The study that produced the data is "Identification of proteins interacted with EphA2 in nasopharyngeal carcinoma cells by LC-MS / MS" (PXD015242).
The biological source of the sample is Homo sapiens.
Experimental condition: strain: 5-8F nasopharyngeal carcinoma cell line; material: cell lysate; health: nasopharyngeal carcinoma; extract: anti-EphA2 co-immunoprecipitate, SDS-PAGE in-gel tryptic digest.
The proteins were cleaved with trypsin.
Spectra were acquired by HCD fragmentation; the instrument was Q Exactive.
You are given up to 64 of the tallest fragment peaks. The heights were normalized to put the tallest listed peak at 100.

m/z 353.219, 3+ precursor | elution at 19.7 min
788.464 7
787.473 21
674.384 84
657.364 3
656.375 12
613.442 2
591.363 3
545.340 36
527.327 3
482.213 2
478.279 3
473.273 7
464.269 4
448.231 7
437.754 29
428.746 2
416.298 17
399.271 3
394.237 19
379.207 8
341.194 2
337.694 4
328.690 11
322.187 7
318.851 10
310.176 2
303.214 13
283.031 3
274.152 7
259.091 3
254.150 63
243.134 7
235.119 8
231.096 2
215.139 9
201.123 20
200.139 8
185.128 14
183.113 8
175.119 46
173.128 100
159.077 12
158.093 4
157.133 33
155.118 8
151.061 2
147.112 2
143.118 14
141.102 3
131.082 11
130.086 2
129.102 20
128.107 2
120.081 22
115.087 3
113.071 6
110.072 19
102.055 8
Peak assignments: 147.112: y1; 303.214: y2; 545.340: y4; 674.384: y5; 337.694: y5++; 787.473: y6; 394.237: y6++; 200.139: b2; 129.102: y1-H2O; 130.086: y1-NH3; 527.327: y4-H2O; 656.375: y5-H2O; 328.690: y5-H2O++; 183.113: b2-NH3; 254.150: b3-NH3; 102.055: imm(E)
Sequence: AKALELERK (confidence 0.85) or AKALEELRK (confidence 0.10)
The peaks leave doubt about the order of one residue pair.
Modified residues: none | Molecular formula: C46H84N14O14 | Calculated monoisotopic mass: 1056.6291 Da | Bonds covered: 6 of 8 | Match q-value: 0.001 | Species: Homo sapiens | Measured neutral mass: 1056.635 Da | Residues whose order the peaks leave open: A1-K2, L6-E7